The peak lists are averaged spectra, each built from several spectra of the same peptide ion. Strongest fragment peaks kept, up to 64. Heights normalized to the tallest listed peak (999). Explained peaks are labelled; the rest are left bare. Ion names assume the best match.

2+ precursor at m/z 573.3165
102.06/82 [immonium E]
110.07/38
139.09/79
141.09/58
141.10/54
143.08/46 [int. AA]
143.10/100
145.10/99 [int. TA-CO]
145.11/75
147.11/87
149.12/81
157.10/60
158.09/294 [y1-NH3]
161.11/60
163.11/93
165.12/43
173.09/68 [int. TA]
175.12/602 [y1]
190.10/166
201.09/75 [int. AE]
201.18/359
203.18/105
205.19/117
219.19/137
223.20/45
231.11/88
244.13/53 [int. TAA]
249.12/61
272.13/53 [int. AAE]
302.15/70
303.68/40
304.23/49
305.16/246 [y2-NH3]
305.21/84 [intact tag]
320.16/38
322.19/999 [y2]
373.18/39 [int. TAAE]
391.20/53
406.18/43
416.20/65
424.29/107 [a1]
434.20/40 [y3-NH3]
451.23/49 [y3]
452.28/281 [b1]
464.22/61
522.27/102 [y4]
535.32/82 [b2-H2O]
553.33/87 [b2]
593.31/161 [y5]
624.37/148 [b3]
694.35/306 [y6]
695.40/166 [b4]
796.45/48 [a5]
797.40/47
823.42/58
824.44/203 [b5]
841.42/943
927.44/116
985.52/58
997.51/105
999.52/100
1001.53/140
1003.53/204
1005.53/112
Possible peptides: {"[iTRAQ8plex]-FTAAEFR": "99%"}
PTMs: an iTRAQ 8-plex tag on the N-terminus
Formula: C46[13C]7H80N13[15N]O14
Protein match: Isoleucine--tRNA ligase (ileS, P00956)
Species: Escherichia coli
Order taken from the database: none

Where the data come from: Sampled organism(s): Escherichia coli. Fragmentation by HCD.